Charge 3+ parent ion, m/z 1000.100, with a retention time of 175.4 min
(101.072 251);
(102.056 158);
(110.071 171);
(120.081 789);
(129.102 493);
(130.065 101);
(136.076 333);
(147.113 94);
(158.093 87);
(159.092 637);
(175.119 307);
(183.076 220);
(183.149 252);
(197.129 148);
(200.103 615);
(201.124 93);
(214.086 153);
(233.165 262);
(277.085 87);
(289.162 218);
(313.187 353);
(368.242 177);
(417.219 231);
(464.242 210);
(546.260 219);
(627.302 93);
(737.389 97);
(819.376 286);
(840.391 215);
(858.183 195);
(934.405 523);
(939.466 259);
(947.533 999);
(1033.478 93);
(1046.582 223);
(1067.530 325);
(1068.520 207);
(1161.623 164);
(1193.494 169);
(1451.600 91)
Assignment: TAGPHTQFVQWFM(ox)EEC(cam)VDC(cam)LEQGGR
Confidence in the match: very strong, 99%
Next best: none
PTMs: oxidation on M13, carbamidomethylation on C16 and carbamidomethylation on C19; Explained intensity: 49%; Protein match: Mediator of RNA polymerase II transcription subunit 24 (MED24, O75448); Precursor neutral mass: 2997.278 Da; Order not fixed by the main ion series: T1-F8, F12-M13, C19-L20
Interpreted peaks: 101.072 imm(Q), 102.056 imm(E), 110.071 imm(H), 120.081 imm(F), 158.093 y1-NH3, 159.092 imm(W), 175.119 y1, 277.085 internal-M(ox)E, 289.162 y3, 417.219 y4, 546.260 y5, 627.302 b11^2, 819.376 y7, 840.391 b8, 934.405 y8, 939.466 b9, 1033.478 y9, 1067.530 b10, 1193.494 y10, 1451.600 y12

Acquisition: The sample derives from Homo sapiens. Conditions of this sample: material: peripheral blood mononuclear cells; treatment: inflammatory stimulation; extract: nuclear proteins; method: Q Exactive LC-MS/MS. Digested with trypsin. These are HCD spectra.